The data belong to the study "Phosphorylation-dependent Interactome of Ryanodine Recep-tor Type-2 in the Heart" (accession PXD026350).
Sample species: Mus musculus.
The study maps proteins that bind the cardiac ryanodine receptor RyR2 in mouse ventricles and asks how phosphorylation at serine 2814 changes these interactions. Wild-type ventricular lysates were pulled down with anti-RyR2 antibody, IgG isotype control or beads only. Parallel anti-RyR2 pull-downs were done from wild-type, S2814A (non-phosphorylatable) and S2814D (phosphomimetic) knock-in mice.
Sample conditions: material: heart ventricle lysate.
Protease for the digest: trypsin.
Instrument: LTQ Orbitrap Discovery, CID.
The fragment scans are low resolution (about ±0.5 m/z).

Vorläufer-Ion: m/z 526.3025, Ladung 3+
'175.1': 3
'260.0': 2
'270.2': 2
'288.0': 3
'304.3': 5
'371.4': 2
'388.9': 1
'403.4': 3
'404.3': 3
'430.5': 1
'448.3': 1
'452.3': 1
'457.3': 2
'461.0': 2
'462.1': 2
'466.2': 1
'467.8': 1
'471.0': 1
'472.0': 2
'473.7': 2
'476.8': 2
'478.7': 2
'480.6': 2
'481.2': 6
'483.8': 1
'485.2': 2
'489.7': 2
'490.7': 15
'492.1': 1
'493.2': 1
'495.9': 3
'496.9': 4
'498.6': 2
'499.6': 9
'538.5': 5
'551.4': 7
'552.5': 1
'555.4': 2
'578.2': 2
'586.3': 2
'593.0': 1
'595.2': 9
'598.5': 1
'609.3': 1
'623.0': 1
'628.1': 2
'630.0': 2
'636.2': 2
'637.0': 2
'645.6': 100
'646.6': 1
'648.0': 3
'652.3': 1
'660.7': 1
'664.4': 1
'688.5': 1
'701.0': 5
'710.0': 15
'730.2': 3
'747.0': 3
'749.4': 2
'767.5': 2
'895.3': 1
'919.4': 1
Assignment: (+57.02)-TETIRPASIFTKR (prob. 80%)
Peak assignments: 175.1 is y1, 404.3 is y3, 551.4 is y4, 538.5 is y9^2, 595.2 is y10^2, 645.6 is y11^2, 710.0 is y12^2, 288.0 is b2, 457.3 is b8^2, 701.0 is y12-H2O^2, 552.5 is y4 13C